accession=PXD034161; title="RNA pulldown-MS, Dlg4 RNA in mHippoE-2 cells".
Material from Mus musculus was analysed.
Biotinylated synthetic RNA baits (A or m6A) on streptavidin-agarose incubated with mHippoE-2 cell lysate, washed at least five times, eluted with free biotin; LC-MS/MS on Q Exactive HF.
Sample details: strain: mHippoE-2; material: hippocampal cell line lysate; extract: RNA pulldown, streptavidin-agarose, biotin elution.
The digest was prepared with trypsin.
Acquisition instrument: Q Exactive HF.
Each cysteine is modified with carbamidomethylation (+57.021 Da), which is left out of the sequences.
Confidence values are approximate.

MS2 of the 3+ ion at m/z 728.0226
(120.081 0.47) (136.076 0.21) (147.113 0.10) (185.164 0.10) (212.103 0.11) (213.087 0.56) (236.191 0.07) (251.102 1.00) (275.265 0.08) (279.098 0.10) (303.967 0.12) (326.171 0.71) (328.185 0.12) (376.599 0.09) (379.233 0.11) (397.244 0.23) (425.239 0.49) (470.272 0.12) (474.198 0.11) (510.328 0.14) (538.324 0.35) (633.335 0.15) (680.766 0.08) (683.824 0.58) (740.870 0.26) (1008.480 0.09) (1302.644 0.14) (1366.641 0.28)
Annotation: 147.113 y1 +K; 470.272 y4 +SHV; 633.335 y5 +Y; 1008.480 y8 +DM(+15.99)L; 1366.641 y11 +PNF; 683.824 y11²⁺; 279.098 b2 +DY; 1302.644 y11-CH4SO; 251.102 a2; 212.103 internal-PN; 213.087 internal-PD; 326.171 internal-PDL; 328.185 internal-DLV; 425.239 internal-PDLV; 474.198 internal-PNFD; 538.324 internal-PDLVL; 120.081 imm(F); 136.076 imm(Y)
Candidates, best first:
* DYPDLVLPNFDM(+15.99)LYSHVK, probability 90%
Modifications: oxidation on M12; Formula: C101H148N22O30S; Theoretical neutral mass: 2181.0452 Da; Precursor error: +0.3 ppm; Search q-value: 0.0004; Source protein: Exportin-5 (Xpo5, Q924C1); Position in protein: 614-631; Order not fixed by the main ion series: D1-Y2, P3-L7, P8-F10, D11-L13, S15-V17